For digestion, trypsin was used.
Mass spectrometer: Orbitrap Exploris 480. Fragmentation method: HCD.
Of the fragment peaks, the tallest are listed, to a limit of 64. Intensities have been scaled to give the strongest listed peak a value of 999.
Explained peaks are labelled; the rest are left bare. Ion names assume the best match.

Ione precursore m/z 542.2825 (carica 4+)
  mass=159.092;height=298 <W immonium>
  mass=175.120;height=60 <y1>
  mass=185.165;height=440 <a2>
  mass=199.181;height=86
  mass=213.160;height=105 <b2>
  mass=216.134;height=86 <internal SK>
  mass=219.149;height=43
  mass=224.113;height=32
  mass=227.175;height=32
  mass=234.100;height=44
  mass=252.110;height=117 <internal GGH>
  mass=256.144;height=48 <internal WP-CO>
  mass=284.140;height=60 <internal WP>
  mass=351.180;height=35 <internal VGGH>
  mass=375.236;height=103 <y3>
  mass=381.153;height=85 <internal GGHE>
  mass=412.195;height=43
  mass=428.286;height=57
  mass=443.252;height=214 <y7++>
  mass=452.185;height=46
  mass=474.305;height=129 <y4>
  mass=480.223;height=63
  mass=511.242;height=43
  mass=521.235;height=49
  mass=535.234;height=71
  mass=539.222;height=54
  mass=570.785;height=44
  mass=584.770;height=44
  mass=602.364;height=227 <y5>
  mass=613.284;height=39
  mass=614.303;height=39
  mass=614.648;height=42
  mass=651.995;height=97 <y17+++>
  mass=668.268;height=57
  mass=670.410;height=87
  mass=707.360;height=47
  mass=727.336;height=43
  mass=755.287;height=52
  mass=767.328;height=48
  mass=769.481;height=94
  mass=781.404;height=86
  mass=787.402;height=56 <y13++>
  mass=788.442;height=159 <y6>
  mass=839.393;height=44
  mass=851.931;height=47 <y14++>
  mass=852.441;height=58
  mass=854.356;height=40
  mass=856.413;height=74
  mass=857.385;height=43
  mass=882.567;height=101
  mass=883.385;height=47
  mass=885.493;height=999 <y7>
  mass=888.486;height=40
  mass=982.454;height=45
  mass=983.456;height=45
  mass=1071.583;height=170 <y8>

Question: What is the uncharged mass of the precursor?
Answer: 2165.101 Da, calculated as (m/z − 1.00728) × 4.

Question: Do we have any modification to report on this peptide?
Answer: No, none to report.

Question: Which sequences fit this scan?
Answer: IVGGHEASESKWPWQVSLR, 99%

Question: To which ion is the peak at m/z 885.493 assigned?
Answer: Ion y7 is the peak at m/z 885.493: the last 7 residues (PWQVSLR), charge 1+.

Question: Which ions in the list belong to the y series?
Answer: y1, y3, y4, y5, y6, y7, y8, y13, y14 and y17.

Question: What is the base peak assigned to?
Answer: What appears at m/z 885.493 is y7, namely the last 7 residues (PWQVSLR), charge 1+.